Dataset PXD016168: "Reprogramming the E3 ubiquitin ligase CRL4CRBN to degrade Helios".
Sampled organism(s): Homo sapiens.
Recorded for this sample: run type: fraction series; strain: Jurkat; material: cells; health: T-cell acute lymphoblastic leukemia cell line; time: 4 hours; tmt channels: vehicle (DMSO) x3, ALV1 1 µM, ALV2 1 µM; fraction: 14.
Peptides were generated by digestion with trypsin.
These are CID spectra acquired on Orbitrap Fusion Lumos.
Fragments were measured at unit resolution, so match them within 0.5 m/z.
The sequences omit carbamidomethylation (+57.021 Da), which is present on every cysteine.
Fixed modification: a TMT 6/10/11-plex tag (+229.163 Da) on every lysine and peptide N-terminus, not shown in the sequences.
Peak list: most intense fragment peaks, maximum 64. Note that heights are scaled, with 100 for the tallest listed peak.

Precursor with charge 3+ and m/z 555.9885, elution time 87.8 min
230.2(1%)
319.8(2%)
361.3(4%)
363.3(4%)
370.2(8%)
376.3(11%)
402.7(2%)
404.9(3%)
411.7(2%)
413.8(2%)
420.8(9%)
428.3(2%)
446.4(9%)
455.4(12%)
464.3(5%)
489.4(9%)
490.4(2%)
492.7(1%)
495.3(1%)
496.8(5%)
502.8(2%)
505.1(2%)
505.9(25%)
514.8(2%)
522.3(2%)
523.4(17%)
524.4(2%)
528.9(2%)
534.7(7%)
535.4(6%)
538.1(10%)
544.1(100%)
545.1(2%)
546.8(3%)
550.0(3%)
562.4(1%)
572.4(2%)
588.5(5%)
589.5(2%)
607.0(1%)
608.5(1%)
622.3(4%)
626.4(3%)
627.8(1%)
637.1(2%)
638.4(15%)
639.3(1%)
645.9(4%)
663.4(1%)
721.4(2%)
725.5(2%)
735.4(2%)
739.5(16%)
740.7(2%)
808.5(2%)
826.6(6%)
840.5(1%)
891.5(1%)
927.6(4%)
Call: VVPTLSTTDM(ox)K
Assignment confidence: 0.99
Competing matches: none
Chemical formula: C67[13C]8H130N14[15N]2O23S; Calculated monoisotopic mass: 1664.9425 Da; Precursor mass error: +0.7 ppm; Backbone bonds with an ion: 5 of 10; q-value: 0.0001; Protein's organism: Homo sapiens; Measured neutral mass: 1664.944 Da; Stretches of unproven order: V1-T4, L5-S6
Assignments:
- y1, 376.3
- y2, 523.4
- y3, 638.4
- y3^2, 319.8
- y5, 840.5
- y5^2, 420.8
- b4, 626.4
- b6, 826.6
- b6^2, 413.8
- b10^2, 645.9
- y5-H2O^2, 411.7
- b6-H2O^2, 404.9
- b8-H2O^2, 505.9
- b7-H2O^2 or y6-H2O^2, 455.4
- b5 or y4, 739.5
- y2 M+1, 524.4
- y3 M+1, 639.3